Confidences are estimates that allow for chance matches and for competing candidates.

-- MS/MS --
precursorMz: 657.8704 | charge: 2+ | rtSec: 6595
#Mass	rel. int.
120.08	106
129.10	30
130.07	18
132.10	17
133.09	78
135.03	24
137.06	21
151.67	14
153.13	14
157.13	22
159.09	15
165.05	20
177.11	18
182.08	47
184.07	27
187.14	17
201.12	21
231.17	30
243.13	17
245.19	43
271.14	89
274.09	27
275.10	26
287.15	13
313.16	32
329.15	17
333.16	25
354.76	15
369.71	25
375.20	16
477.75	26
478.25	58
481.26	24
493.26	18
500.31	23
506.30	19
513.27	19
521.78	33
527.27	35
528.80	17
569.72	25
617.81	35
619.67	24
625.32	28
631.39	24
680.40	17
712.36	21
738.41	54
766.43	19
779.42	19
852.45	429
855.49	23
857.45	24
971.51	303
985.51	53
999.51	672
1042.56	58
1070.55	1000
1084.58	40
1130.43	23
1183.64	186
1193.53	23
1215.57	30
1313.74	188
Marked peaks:
120.08: imm(F)
132.10: y1
245.19: y2
313.16: b5²⁺
333.16: internal NFA
369.71: b6²⁺
375.20: internal FLN
478.25: b4
527.27: b9-NH3²⁺
625.32: b5
738.41: b6
852.45: b7
999.51: b8
1042.56: a9
1070.55: b9
1183.64: b10
Candidate sequences:
#1 RPSHFLNFALL (0.99)
Elemental formula: C63H95N17O14; Theoretical neutral mass: 1313.7244 Da; Mass error: +1.4 ppm; Explained intensity: 62%; Bonds covered: 7 of 10; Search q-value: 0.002; Source protein: Pre-mRNA-processing-splicing factor 8 (PRPF8, Q6P2Q9); Observed mass: 1313.726 Da; Order not fixed by the main ion series: R1-H4

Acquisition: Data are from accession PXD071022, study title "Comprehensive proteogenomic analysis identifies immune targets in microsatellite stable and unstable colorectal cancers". Source organism: Homo sapiens. Conditions of this sample: material: primary tumor tissue (colon); clinical group: colorectal adenocarcinoma; extract: HLA class I peptides (W6/32 immunoprecipitation). No enzymatic digestion preceded the measurement of these peptides. Source instrument: Orbitrap Ascend.